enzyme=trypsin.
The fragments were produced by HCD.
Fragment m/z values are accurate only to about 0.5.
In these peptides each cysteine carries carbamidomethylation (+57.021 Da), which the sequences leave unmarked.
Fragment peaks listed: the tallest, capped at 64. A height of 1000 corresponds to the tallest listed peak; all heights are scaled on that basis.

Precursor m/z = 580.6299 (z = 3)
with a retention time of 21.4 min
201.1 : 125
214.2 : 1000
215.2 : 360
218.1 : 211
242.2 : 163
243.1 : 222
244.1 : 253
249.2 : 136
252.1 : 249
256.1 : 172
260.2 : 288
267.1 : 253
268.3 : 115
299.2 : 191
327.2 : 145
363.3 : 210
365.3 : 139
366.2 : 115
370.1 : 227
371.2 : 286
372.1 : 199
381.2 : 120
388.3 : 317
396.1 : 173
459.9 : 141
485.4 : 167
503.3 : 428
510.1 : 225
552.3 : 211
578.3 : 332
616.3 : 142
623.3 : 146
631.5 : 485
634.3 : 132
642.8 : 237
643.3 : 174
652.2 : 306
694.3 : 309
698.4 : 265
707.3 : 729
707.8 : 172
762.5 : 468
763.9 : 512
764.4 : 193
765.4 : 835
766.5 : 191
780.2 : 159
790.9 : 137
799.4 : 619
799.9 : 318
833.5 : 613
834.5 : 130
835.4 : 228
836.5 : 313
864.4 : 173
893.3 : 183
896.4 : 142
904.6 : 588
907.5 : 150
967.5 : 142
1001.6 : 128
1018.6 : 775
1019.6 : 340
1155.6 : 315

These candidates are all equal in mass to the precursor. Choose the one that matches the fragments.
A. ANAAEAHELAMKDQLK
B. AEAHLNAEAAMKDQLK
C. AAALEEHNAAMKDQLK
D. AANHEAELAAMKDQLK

Answer: C

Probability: 0.99
Peaks accounted for:
- 214.2: b3
- 260.2: y2
- 299.2: a4
- 388.3: y3
- 485.4: y4-H2O
- 503.3: y4
- 510.1: y9++
- 578.3: y10++
- 631.5: y5
- 642.8: y11++
- 707.3: y12++
- 762.5: y6
- 763.9: y13++
- 799.4: y14++
- 833.5: y7
- 834.5: y7 13C
- 836.5: b8
- 904.6: y8
- 907.5: b9
- 1001.6: y9-NH3
- 1018.6: y9
- 1019.6: y9 13C
- 1155.6: y10